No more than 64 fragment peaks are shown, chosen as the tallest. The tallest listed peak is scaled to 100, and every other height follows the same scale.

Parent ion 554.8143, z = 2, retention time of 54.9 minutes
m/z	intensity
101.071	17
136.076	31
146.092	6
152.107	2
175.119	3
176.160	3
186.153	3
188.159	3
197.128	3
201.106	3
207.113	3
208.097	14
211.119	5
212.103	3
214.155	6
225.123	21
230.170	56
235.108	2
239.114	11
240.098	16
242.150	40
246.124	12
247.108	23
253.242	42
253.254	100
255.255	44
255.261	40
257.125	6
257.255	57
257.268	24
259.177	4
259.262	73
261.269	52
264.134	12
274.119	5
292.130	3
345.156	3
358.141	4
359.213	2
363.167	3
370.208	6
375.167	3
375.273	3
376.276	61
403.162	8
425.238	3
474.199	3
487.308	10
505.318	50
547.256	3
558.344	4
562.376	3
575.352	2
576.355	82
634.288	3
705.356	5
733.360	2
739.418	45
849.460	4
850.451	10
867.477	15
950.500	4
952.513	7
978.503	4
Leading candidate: LQQYAEK[+229.1629] - secure
Mods: a TMT 6/10/11-plex tag on K7 | Calculated mass: 1107.6127 Da | Precursor error: +1.2 ppm | Explained intensity: 43% | Backbone bonds with an ion: 5 of 6 | Source protein: Elongation factor 1-beta (MGAL_10B089654, A0A8B6H785) | Position in protein: 143-149 | Species: Mytilus galloprovincialis | Measured neutral mass: 1107.614 Da | Residues the ladder does not order: L1-Q2
Fragment assignments:
imm. Q 101.07
imm. Y 136.08
a2 214.16
b2-NH3 225.12
tag ion 230.17
b2 242.15
int. QYA 363.17
b3 370.21
y1 376.28
y5-H2O++ 425.24
y2-H2O 487.31
y2 505.32
y3-H2O 558.34
y3 576.36
y4 739.42
y5-H2O 849.46
y5-NH3 850.45
y5 867.48
y6-NH3 978.50

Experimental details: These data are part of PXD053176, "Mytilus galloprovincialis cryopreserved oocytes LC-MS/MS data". Derived from Mytilus galloprovincialis. Sample details: material: oocytes; multiplexed conditions: seawater control, DMSO 1.5 M, ethylene glycol 1.5 M, each cryoprotectant with flash freezing or monitored slow freezing; fraction: 2. Enzyme: trypsin. The instrument was LTQ Orbitrap Elite.